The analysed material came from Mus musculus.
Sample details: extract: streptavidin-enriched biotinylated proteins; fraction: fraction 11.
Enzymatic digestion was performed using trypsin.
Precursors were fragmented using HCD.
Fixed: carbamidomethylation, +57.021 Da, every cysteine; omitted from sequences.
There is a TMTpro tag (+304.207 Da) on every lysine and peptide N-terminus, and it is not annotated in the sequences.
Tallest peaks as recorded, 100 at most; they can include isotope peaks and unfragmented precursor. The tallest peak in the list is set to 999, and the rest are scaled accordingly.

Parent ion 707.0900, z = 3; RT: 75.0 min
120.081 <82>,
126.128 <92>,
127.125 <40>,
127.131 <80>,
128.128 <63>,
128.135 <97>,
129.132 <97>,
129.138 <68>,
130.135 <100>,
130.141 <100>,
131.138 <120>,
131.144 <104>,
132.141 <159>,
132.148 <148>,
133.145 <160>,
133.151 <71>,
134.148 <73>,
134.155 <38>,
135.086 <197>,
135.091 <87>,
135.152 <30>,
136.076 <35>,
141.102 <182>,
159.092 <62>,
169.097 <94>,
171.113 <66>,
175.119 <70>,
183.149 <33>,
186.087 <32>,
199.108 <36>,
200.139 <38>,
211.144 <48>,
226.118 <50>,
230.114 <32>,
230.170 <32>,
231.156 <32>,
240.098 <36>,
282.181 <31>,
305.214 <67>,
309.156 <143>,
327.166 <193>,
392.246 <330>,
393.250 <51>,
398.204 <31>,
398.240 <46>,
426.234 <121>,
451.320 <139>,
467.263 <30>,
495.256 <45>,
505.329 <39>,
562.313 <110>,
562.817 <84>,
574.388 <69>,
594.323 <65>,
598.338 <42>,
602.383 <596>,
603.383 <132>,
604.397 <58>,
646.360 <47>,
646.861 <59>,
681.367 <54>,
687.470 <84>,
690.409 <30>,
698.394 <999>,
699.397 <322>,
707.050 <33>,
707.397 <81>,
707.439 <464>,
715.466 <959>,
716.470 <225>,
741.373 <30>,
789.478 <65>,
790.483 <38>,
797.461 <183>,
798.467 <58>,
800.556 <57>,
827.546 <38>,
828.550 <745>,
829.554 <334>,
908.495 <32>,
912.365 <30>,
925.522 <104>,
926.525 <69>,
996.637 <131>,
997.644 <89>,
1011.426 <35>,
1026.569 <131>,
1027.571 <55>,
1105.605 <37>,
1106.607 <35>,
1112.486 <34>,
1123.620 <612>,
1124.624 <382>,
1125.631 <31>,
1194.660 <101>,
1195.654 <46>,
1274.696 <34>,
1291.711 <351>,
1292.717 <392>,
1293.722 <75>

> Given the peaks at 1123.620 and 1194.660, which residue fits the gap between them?
For a gap of 71.040, the match is alanine (A), with residue mass 71.037.

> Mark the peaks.
126.128 reporter ion, 127.125 reporter ion, 127.131 reporter ion, 128.128 reporter ion, 128.135 reporter ion, 129.132 reporter ion, 129.138 reporter ion, 130.135 reporter ion, 130.141 reporter ion, 131.138 reporter ion, 131.144 reporter ion, 132.141 reporter ion, 132.148 reporter ion, 133.145 reporter ion, 133.151 reporter ion, 134.148 reporter ion, 134.155 reporter ion, 135.152 reporter ion, 141.102 internal PA-CO, 169.097 internal PA, 171.113 internal PT-CO, 175.119 y1, 183.149 internal PL-CO, 186.087 internal QG, 199.108 internal PT, 211.144 internal PL, 226.118 internal PQ, 230.114 internal TQ, 282.181 internal LPA, 305.214 tag ion, 309.156 internal PTQ-H2O, 327.166 internal PTQ, 392.246 b1, 393.250 b1 13C, 398.204 internal APTQ, 426.234 internal PTQV, 467.263 internal PQLQ, 495.256 internal PAPTQ, 562.313 y10(2+), 562.817 y10(2+) 13C, 574.388 a3, 594.323 internal PAPTQV, 602.383 b3, 603.383 b3 13C, 646.360 y12(2+), 646.861 y12(2+) 13C, 681.367 y6-NH3, 687.470 a4, 698.394 y6, 699.397 y6 13C, 715.466 b4, 716.470 b4 13C, 797.461 y7, 798.467 y7 13C, 800.556 a5, 828.550 b5, 829.554 b5 13C, 908.495 y8-NH3, 925.522 y8, 926.525 y8 13C, 996.637 b7, 997.644 b7 13C, 1026.569 y9, 1027.571 y9 13C, 1105.605 y10-H2O, 1106.607 y10-H2O 13C, 1123.620 y10, 1124.624 y10 13C, 1125.631 y10 13C2, 1194.660 y11, 1195.654 y11 13C, 1291.711 y12, 1292.717 y12 13C, 1293.722 y12 13C2

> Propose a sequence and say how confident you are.
SPLLLPAPTQVPQLQGR
Match confidence: confident, 99%

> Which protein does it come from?
Coiled-coil domain-containing protein 22 (Ccdc22, Q9JIG7), residues 186 to 202.

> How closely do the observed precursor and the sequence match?
Taking 707.0901 as the calculated m/z, the error equals -0.2 ppm.

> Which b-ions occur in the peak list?
b1, b3, b4, b5 and b7.